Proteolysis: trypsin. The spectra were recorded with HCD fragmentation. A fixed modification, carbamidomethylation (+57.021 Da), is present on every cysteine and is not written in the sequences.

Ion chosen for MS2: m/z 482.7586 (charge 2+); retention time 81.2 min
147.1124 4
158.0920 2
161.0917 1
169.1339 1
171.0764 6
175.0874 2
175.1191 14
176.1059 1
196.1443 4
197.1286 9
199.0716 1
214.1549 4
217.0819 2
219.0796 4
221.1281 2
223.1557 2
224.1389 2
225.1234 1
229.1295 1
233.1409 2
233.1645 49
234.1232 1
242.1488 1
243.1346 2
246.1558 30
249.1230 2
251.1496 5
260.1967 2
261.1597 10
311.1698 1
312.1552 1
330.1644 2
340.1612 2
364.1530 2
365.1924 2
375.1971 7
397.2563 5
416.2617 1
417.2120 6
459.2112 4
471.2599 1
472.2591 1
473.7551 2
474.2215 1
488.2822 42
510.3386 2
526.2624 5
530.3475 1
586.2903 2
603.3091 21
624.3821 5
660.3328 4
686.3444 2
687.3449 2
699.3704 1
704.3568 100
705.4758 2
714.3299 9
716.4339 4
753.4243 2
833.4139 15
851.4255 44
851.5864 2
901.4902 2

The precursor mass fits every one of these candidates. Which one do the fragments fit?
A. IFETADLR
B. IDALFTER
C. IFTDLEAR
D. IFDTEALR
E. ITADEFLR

The answer is IFTDLEAR, option C. Compare the matched b and y ions: 4 for A, 2 for B, 8 for C, 5 for D and 2 for E.

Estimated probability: 99%
Marked peaks: y_1 at 175.1191; y_2 at 246.1558; y_3 at 375.1971; y_4 at 488.2822; y_5 at 603.3091; y_6 at 704.3568; y_7 at 851.4255; b_2 at 261.1597; y_1-NH3 at 158.0920; y_2-NH3 at 229.1295; y_4-NH3 at 471.2599; y_6-H2O at 686.3444; y_7-H2O at 833.4139; y_7-H2O²⁺ at 417.2120; a_2 at 233.1645; precursor-H2O²⁺ at 473.7551; int(TD-H2O) at 199.0716; int(TD) at 217.0819; int(FT-CO) at 221.1281; int(LE-H2O) at 225.1234; int(LE) at 243.1346; int(FT) at 249.1230; int(TDL-H2O) at 312.1552; int(TDL) at 330.1644; int(FTD) at 364.1530; int(TDLE) at 459.2112
Likely co-fragmented peptide: QISTNFENIHLK (3+, m/z 481.92): y_1 at 147.1124; b_2 at 242.1488; y_2 at 260.1967; y_3 at 397.2563; y_4 at 510.3386; y_5 at 624.3821; y_6 at 753.4243